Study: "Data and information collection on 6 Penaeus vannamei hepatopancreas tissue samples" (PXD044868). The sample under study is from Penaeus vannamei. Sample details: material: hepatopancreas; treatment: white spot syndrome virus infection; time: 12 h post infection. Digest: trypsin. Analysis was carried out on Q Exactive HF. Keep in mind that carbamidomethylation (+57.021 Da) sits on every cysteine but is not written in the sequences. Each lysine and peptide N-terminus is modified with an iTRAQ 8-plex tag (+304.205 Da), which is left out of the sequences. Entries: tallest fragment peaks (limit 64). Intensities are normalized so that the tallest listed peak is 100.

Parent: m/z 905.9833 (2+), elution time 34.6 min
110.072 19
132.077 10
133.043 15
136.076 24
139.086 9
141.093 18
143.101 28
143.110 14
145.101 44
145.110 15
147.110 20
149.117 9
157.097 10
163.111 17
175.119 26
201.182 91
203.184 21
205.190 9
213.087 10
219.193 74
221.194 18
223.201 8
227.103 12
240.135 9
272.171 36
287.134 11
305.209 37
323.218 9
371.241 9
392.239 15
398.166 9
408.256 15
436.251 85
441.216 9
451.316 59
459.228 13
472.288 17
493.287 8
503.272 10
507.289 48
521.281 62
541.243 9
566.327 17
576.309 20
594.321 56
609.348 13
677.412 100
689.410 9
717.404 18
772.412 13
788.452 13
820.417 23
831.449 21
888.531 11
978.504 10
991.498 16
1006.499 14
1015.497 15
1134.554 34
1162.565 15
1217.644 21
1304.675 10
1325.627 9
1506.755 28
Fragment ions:
m/z 451.316: y1
m/z 677.412: y3
m/z 1217.644: y7
m/z 1304.675: y8
m/z 436.251: b1
m/z 507.289: b2
m/z 594.321: b3
m/z 820.417: b5
m/z 1006.499: b6
m/z 1134.554: b7
m/z 576.309: b3-H2O
m/z 408.256: a1
m/z 566.327: a3
m/z 978.504: a6
m/z 541.243: internal-PEWQ
m/z 305.209: cleaved tag
Rank 1: MASPEWQPEK (99%)
Elemental formula: C67[13C]14H127N19[15N]2O23S | Precursor mass error: -1.3 ppm | Source protein: Dynactin subunit 4 (C7M84_005713, A0A3R7M8D9) | Position in protein: 241-250 | Organism: Penaeus vannamei | Measured neutral mass: 1809.952 Da